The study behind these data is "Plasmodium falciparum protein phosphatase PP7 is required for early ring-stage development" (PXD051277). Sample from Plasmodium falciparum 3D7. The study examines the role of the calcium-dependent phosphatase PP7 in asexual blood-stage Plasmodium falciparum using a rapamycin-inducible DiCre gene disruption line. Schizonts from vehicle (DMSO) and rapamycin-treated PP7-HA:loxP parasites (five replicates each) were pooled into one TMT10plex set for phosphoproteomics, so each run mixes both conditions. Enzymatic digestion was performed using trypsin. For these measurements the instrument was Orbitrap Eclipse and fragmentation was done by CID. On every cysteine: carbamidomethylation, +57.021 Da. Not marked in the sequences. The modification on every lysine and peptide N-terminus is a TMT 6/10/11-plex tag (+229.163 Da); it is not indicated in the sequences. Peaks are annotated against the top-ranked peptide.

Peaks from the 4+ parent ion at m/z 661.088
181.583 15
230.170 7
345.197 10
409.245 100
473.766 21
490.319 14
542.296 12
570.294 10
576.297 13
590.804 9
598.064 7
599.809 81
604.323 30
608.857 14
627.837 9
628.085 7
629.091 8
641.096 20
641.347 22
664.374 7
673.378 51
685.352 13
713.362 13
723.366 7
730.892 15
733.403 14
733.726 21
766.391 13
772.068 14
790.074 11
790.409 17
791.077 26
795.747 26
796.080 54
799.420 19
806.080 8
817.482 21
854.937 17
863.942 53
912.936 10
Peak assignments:
m/z 490.32: y2
m/z 733.40: y4
m/z 912.94: y11^2
m/z 766.39: y13^3
m/z 345.20: b1
m/z 817.48: b3
m/z 409.25: b3^2
m/z 473.77: b4^2
m/z 542.30: b5^2
m/z 599.81: b6^2
m/z 608.86: y7-98^2
m/z 673.38: y8-98^2
m/z 713.36: y8-18^2
m/z 730.89: y9-98^2
m/z 799.42: y10-98^2
m/z 863.94: y11-98^2
m/z 590.80: b6-18^2
m/z 230.17: intact tag
Sequence: DKDEHDEKGS[Phospho]NENK, probability 99%
PTMs: phosphorylation on S10
Molecular formula: C96[13C]16H182N25[15N]4O41P
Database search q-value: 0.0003